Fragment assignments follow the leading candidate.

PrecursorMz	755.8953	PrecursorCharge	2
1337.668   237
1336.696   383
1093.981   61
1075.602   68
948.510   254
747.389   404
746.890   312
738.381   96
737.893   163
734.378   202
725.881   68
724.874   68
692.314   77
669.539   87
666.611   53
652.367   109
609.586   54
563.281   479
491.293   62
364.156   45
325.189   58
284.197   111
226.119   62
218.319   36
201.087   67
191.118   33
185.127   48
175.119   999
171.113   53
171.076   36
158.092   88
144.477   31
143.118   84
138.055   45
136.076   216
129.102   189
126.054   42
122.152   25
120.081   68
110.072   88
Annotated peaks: none made
Best hit: no reliable match
Neutral mass: 1509.776 Da

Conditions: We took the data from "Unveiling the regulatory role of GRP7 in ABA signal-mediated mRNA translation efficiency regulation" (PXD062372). The sample derives from Arabidopsis thaliana. The proteins were cleaved with trypsin. Dissociation method: HCD.